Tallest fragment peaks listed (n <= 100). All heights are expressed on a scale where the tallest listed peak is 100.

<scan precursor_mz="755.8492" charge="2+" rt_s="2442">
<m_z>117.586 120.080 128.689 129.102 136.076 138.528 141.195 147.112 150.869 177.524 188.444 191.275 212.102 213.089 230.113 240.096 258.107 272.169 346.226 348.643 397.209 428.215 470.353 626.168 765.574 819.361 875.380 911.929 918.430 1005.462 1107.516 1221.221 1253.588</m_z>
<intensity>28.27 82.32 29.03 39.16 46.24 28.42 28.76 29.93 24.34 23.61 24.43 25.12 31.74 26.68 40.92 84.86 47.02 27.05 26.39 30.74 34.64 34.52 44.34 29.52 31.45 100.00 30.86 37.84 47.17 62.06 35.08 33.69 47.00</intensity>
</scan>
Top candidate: QEFTSVQEAQMGR - 90%
Elemental formula: C62H99N19O23S | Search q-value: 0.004 | From protein: histidine kinase (NITMOv2_1112, A0A0K2G9B4) | Species: Nitrospira moscoviensis | Measured neutral mass: 1509.684 Da | Stretches of unproven order: Q1-E2, F3-T4, V6-R13
Fragment assignments: 240.096: b2-H2O+; 120.080: immonium F; 1005.462: y9+; 918.430: y8+; 258.107: b2+; 1253.588: y11+; 230.113: a2+; 428.215: internal VQEA

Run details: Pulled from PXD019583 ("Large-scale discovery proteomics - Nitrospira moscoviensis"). The sample comes from Nitrospira moscoviensis. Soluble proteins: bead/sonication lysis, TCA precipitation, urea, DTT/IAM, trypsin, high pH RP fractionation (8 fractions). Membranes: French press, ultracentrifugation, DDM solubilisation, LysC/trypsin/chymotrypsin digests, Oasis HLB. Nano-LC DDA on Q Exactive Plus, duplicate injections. Conditions of this sample: run type: fraction series; strain: M-1; genome: NZ_CP011801.1; material: cells; medium: NOB mineral salts medium with nitrite; setting: membrane bioreactor, steady state; extract: soluble protein fraction, high pH reversed-phase fractionated; fraction: high pH fraction 2. Digestion enzyme: trypsin.